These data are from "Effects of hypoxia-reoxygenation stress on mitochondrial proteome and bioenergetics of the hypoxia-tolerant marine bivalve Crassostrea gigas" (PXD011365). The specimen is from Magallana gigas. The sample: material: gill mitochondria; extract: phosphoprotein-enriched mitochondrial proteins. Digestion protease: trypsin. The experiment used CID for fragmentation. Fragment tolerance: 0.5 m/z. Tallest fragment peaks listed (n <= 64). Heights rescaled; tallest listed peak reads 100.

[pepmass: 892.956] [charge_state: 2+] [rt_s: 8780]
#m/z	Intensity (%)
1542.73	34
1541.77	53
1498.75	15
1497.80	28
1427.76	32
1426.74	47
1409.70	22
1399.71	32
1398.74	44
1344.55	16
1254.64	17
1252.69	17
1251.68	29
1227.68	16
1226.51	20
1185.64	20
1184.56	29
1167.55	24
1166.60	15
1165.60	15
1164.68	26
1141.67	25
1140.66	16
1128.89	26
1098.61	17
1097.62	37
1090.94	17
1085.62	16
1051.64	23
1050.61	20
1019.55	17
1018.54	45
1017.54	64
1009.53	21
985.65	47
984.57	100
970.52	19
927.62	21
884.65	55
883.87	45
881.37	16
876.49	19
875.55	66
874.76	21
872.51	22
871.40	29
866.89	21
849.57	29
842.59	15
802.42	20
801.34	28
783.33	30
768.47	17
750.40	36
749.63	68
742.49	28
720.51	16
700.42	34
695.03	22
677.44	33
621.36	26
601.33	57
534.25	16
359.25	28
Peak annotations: 601.33 = y(5); 700.42 = y(6); 927.62 = y(8); 984.57 = y(9); 1097.62 = y(10); 1398.74 = y(13); 1497.80 = y(14); 749.63 = y(14)^2; 842.59 = y(15)^2; 801.34 = b(7); 1085.62 = b(10); 1184.56 = b(11); 1426.74 = b(13); 1541.77 = b(14); 783.33 = b(7)-H2O; 1166.60 = b(11)-H2O; 1167.55 = b(11)-NH3; 1409.70 = b(13)-NH3; 359.25 = y(3) or a(3); 883.87 = p-H2O^2; 985.65 = y(9) M+1; 1098.61 = y(10) M+1; 1185.64 = b(11) M+1; 1399.71 = y(13) M+1; 1427.76 = b(13) M+1; 1498.75 = y(14) M+1; 1542.73 = b(14) M+1
Proposed sequence: TWVGDELGNLVEIDPK
Confidence in the match: firm, 99%
Molecular formula: C80H125N19O27
Share of listed intensity explained: 50%
Bond coverage: 10 of 15
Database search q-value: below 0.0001